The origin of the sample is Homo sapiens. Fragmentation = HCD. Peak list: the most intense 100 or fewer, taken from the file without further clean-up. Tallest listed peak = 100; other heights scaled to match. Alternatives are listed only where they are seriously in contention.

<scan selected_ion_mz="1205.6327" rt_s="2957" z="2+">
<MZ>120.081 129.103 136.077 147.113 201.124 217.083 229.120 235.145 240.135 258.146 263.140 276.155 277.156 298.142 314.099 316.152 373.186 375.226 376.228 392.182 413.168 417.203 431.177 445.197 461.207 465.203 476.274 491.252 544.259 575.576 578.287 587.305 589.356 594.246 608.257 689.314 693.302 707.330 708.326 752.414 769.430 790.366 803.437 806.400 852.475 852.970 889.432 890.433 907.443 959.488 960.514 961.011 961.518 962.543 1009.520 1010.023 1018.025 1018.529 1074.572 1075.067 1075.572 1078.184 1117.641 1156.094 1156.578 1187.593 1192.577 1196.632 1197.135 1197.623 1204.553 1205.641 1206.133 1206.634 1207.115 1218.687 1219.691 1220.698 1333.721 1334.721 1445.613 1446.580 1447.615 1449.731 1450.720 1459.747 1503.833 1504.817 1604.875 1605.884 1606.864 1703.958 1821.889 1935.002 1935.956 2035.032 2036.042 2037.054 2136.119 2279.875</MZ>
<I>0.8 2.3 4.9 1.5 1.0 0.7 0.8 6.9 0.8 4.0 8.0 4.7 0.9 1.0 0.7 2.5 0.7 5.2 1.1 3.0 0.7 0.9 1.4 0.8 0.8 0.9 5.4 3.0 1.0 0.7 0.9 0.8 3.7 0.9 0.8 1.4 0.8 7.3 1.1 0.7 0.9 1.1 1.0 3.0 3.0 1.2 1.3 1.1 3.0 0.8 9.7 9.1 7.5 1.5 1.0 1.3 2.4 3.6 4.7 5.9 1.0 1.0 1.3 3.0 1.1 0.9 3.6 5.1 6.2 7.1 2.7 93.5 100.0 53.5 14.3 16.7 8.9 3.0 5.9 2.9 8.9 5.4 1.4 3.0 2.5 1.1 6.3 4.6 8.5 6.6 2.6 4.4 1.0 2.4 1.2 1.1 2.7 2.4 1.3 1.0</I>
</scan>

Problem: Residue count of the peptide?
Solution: It has 21 residues.

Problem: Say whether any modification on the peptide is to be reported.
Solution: Negative.

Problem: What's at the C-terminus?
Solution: Lysine [K].

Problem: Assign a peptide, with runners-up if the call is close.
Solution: VYLDSEVTGLDTRPFQLTVEK (confident)

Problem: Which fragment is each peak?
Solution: 120.081 is Imm-F; 129.103 is y(1)-H2O; 136.077 is Imm-Y; 147.113 is y(1); 201.124 is internal VT; 217.083 is internal SE; 229.120 is internal LD; 235.145 is a(2); 258.146 is y(2)-H2O; 263.140 is b(2); 276.155 is y(2); 277.156 is internal YL; 298.142 is internal LDS-H2O; 316.152 is internal LDS; 373.186 is internal DTR; 375.226 is y(3); 376.228 is y(3) isotope; 392.182 is internal YLD; 417.203 is internal SEVT; 431.177 is internal DSEV; 445.197 is internal LDSE; 476.274 is y(4); 491.252 is b(4); 578.287 is b(5); 589.356 is y(5); 689.314 is b(6)-H2O; 707.330 is b(6); 752.414 is y(13)++; 806.400 is b(7); 852.475 is y(15)++; 852.970 is y(15)++ isotope; 889.432 is b(8)-H2O; 890.433 is b(8)-H2O isotope; 907.443 is b(8); 959.488 is b(17)-NH3++; 960.514 is y(17)++; 961.011 is y(17)++ isotope; 961.518 is y(17)++ 2nd isotope; 1009.520 is b(18)-H2O++; 1010.023 is b(18)-H2O++ isotope; 1018.025 is y(18)++; 1018.529 is b(18)++; 1074.572 is y(19)++; 1075.067 is y(19)++ isotope; 1075.572 is y(19)++ 2nd isotope; 1117.641 is y(9); 1156.094 is y(20)++; 1192.577 is b(11); 1196.632 is p-H2O++; 1197.135 is p-H2O++ isotope; 1205.641 is p++; 1206.133 is p++ isotope; 1206.634 is p++ 2nd isotope; 1218.687 is y(10); 1219.691 is y(10) isotope; 1220.698 is y(10) 2nd isotope; 1333.721 is y(11); 1334.721 is y(11) isotope; 1449.731 is b(13); 1503.833 is y(13); 1604.875 is y(14); 1605.884 is y(14) isotope; 1703.958 is y(15); 1821.889 is b(16); 1935.002 is b(17); 2035.032 is y(18); 2036.042 is b(18); 2037.054 is b(18) isotope